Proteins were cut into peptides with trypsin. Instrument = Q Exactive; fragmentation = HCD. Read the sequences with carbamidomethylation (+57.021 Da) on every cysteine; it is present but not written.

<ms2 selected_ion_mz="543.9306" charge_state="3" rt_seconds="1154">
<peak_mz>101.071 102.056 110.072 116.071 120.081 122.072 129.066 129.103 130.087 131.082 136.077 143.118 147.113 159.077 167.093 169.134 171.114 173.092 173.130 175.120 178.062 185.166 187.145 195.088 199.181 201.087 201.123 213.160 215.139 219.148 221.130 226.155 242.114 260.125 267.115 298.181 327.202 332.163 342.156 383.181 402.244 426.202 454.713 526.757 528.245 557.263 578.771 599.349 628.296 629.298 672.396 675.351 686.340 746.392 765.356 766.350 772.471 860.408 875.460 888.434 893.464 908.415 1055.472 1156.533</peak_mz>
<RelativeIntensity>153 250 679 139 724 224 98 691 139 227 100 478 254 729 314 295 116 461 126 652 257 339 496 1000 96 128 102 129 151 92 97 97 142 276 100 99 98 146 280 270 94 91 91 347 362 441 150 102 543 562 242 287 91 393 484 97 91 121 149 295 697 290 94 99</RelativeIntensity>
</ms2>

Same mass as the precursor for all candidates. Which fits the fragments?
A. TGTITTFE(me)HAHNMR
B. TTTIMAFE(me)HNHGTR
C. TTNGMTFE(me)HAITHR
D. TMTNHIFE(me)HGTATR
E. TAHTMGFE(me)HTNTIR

Pick A, TGTITTFE(me)HAHNMR.

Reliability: 90%
Peak annotations: 110.072 [immonium H]; 120.081 [immonium F]; 131.082 [a2]; 159.077 [b2]; 175.120 [y1]; 242.114 [b3-H2O]; 260.125 [b3]; 383.181 [y6^2+]; 454.713 [y7^2+]; 528.245 [y8^2+]; 557.263 [y4]; 578.771 [y9^2+]; 628.296 [y5]; 629.298 [y10^2+]; 765.356 [y6]; 908.415 [y7]; 1055.472 [y8]; 1156.533 [y9]